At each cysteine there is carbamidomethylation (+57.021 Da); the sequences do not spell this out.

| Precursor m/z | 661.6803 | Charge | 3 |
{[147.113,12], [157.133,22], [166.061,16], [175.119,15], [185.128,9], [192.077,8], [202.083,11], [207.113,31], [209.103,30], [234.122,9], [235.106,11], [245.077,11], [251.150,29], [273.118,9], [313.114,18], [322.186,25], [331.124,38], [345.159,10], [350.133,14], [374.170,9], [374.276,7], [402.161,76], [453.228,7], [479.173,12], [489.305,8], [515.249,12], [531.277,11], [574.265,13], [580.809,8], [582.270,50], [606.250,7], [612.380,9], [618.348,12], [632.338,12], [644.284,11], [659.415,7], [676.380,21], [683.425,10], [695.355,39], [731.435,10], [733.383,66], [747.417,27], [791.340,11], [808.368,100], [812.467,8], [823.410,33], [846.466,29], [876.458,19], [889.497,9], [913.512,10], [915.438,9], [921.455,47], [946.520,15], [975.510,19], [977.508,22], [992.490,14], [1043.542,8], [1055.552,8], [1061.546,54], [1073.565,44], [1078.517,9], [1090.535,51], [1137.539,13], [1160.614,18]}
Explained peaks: y1 +K = 147.11, y3 +KV = 374.28, y4 +D = 489.31, y5 +E = 618.35, y6 +I = 731.44, y8 +GT = 889.50, y9 +G = 946.52, y10 +N(deam) = 1061.55, y10^2+ = 531.28, y11 +V = 1160.61, y11^2+ = 580.81, b2 +AH = 209.10, b3 +I = 322.19, b4 +M = 453.23, b5 +E = 582.27, b6 +I = 695.36, b7 +Q = 823.41, y10-H2O = 1043.54, N(deam)GGT internal = 331.12
Top candidate: AHIMEIQVN(deam)GGTIEDKVK
Estimated confidence: firm, 99%
Formula: C85H143N23O29S
Cleavages seen: 14 of 17
From protein: 60S ribosomal protein L3 (A0A7M7HF12)

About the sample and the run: Derived from Nasonia vitripennis. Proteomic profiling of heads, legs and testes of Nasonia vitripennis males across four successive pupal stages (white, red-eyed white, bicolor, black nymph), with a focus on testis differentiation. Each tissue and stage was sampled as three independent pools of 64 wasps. Peptides were produced with trypsin as the protease. The instrument was Q Exactive HF.